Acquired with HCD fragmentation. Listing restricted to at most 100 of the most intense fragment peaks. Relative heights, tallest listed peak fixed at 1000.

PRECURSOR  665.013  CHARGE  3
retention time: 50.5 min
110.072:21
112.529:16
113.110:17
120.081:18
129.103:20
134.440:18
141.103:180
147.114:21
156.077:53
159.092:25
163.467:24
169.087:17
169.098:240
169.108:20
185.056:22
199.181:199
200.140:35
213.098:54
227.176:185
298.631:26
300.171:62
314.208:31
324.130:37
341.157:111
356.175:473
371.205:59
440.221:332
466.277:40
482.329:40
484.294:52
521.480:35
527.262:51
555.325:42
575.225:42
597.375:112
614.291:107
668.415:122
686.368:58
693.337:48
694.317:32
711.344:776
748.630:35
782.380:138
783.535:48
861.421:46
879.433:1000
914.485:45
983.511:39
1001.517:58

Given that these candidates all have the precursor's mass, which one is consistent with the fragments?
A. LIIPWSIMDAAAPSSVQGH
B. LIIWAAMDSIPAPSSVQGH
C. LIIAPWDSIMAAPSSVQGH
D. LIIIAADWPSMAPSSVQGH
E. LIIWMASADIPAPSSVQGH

B, peptide LIIWAAMDSIPAPSSVQGH. Counting the matched b and y ions gives 10 for A, 15 for B, 10 for C, 10 for D and 12 for E.

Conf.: 99%
Peak labels: 879.43 = y9, 711.34 = y7, 356.18 = y7^2, 440.22 = y4, 169.10 = PA internal, 199.18 = a2, 227.18 = b2, 141.10 = PA-28 internal, 782.38 = y8, 668.42 = b6, 597.38 = b5, 341.16 = y3, 614.29 = y6, 300.17 = IW internal, 371.21 = IWA internal, 1001.52 = b9, 213.10 = y2, 156.08 = y1, 484.29 = IIWA internal, 527.26 = y5, 693.34 = y7-18, 861.42 = y9-18, 914.49 = b8, 983.51 = b9-18, 324.13 = y3-17, 694.32 = y7-17, 159.09 = immonium W, 110.07 = immonium H